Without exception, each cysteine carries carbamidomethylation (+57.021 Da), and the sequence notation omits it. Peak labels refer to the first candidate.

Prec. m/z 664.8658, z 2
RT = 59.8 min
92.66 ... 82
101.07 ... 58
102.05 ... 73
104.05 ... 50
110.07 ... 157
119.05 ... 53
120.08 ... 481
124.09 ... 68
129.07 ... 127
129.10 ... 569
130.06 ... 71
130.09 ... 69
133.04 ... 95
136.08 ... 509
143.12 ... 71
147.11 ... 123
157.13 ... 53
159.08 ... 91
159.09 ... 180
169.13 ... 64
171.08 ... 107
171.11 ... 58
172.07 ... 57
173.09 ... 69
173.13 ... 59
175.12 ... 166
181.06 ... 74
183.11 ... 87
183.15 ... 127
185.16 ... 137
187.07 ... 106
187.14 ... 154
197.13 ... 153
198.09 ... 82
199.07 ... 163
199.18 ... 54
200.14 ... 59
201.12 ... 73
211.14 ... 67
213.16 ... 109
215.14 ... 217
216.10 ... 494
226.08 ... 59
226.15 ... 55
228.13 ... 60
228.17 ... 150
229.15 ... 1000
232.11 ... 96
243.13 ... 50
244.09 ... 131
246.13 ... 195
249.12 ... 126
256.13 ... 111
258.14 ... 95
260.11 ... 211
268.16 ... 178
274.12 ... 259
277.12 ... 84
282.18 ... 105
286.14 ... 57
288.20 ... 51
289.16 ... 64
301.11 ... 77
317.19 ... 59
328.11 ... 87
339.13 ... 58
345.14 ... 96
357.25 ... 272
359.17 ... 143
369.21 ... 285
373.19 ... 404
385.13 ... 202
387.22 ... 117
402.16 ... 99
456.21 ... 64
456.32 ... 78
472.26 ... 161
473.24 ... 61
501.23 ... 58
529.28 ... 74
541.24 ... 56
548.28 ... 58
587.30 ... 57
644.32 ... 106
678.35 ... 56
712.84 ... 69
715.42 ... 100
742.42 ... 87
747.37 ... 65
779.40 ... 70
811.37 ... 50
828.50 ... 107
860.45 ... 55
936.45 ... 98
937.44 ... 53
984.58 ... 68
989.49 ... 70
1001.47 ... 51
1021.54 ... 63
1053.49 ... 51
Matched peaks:
m/z 102.05: immonium E
m/z 133.04: immonium C(cam)
m/z 198.09: b2-H2O
m/z 199.07: b2-NH3
m/z 211.14: y2-H2O
m/z 216.10: b2
m/z 229.15: y2
m/z 286.14: internal-EGV
m/z 301.11: internal-NEG
m/z 328.11: b3-NH3
m/z 345.14: b3
m/z 357.25: y3
m/z 359.17: internal-CVV
m/z 373.19: internal-VLC
m/z 385.13: b4-NH3
m/z 402.16: b4
m/z 456.32: y4
m/z 472.26: internal-VLCV
m/z 473.24: a5
m/z 501.23: b5
m/z 715.42: y6
m/z 828.50: y7
Best candidate: TNEGVLCVVKPL
Confidence in the match: 0.99
PTMs: only the fixed ones; Theoretical neutral mass: 1327.7170 Da; Mass error: +0.1 ppm; Matched intensity: 31%; Bond coverage: 8 of 11; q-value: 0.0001

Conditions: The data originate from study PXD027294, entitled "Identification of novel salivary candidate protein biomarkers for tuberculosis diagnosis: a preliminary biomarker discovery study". The sample material stems from Homo sapiens. Recorded for this sample: material: saliva. The enzyme used for digestion was trypsin. The peptide ions were fragmented by HCD; the mass spectrometer was Q Exactive.